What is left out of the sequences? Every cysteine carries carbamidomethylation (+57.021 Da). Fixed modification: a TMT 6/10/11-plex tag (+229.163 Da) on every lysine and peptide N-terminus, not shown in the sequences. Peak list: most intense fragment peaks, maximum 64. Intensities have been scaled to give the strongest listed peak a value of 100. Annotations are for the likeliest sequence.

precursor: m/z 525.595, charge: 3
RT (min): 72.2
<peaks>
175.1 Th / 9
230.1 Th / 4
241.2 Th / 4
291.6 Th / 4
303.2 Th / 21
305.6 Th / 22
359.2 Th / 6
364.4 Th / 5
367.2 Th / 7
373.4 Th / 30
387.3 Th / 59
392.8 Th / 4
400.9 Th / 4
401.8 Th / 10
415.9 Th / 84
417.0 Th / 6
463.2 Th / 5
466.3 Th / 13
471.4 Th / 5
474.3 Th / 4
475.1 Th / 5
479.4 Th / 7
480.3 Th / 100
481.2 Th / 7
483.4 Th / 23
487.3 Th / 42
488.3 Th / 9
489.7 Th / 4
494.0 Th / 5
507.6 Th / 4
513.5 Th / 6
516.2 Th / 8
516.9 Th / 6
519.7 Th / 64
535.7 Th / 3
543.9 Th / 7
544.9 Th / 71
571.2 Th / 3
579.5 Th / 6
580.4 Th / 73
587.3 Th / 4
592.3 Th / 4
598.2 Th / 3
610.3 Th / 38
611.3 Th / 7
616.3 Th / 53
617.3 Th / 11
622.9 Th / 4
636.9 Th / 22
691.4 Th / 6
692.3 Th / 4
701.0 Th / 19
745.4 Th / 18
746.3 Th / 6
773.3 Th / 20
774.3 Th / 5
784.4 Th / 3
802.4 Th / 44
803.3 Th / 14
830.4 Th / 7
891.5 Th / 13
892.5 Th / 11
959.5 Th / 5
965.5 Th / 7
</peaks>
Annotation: 175.1 y_1 | 241.2 b_3 2+ | 303.2 y_2 | 305.6 b_4 2+ | 367.2 b_1 | 373.4 y_6 2+ | 387.3 b_5 2+ | 401.8 y_7 2+ | 415.9 b_6 2+ | 463.2 b_3-H2O | 480.3 b_7 2+ | 483.4 y_8 2+ | 487.3 y_4 | 488.3 y_4 isotope | 519.7 p-H2O 3+ | 544.9 b_8 2+ | 580.4 b_9 2+ | 592.3 b_4-H2O | 610.3 b_4 | 611.3 b_4 isotope | 616.3 y_5 | 617.3 y_5 isotope | 636.9 b_10 2+ | 701.0 b_11 2+ | 745.4 y_6 | 746.3 y_6 isotope | 773.3 b_5 | 774.3 b_5 isotope | 784.4 y_7-H2O | 802.4 y_7 | 803.3 y_7 isotope | 830.4 b_6 | 959.5 b_7 | 965.5 y_8
Interpretation: HGGEYGEEALQR [secure]
PTMs: only the fixed ones
Share of listed intensity explained: 84%
Backbone bonds with an ion: 10 of 11
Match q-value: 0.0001
Neutral mass: 1573.763 Da
Order not shown by the fragments: none

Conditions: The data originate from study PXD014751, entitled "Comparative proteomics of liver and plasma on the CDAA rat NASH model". Biological source: Rattus norvegicus. Rats were fed a choline-deficient L-amino acid-defined (CDAA) diet with cholesterol to induce NASH or a choline-supplemented (CSAA) control diet, and liver and plasma were profiled by TMT proteomics at 12 weeks to find fibrosis-predictive plasma biomarkers. Healthy and diseased animals were distributed equally across TMT plexes, and the results were integrated with liver RNA-Seq and histology. Recorded for this sample: strain: Han Wistar (RjHan:WI); time: 12 weeks on diet; diet: CDAA and CSAA animals mixed in one TMT plex. The digesting enzyme was trypsin. The mass spectrometer used was Orbitrap Fusion Lumos, with CID as the fragmentation method. Fragments were measured at unit resolution, so match them within 0.5 m/z.